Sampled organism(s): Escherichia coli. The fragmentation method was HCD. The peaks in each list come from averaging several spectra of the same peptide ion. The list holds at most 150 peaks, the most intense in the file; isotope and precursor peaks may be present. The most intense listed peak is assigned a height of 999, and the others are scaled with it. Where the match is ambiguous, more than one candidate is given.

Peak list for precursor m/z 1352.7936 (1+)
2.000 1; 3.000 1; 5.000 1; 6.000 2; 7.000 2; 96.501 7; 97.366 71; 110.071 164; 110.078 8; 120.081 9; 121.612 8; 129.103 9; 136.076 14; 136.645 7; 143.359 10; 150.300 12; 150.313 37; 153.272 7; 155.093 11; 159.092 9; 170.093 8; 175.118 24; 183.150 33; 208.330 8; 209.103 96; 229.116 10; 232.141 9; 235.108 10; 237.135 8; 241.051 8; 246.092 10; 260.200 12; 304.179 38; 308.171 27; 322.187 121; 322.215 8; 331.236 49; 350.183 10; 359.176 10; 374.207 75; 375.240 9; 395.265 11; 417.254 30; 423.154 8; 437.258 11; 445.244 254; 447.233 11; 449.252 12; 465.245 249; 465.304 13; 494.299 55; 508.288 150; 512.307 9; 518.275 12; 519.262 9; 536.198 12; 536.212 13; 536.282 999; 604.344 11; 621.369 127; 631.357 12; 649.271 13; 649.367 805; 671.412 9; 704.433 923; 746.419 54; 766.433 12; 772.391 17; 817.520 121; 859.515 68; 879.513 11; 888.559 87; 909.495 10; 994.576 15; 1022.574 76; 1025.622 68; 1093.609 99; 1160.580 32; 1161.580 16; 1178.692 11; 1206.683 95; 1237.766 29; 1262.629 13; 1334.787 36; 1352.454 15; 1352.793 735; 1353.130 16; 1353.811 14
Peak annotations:
ion	m/z
y2 +IK	260.200
y3 +A	331.236
y4 +Y	494.299
y6 +PL	704.433
y7 +I	817.520
y8 +A	888.559
y9 +H	1025.622
y11 +LV	1237.766
b2 +DL	229.116
b4 +VH	465.245
b5 +A	536.282
b6 +I	649.367
b7 +P	746.419
b8 +L	859.515
b9 +Y	1022.574
b10 +A	1093.609
b11 +I	1206.683
y1-H2O	129.103
b6-H2O	631.357
a4	437.258
a5	508.288
a6	621.369
a9	994.576
a11	1178.692
precursor-H2O	1334.787
precursor	1352.793
internal-HA	209.103
internal-YA	235.108
internal-VH	237.135
internal-VHA	308.171
internal-HAI	322.187
internal-PLY	374.207
internal-AIPL	395.265
internal-PLYA	445.244
imm(H)	110.071
imm(Y)	136.076
precursor isotope	1353.811
Rank 1: DLVHAIPLYAIK - 0.99
Modifications: none | Elemental formula: C65H105N15O16 | Intensity explained: 89% | Backbone bonds with an ion: 11 of 11 | Protein: Aconitate hydratase B (acnB, P36683) | Location: 548-559 | Taxon: Escherichia coli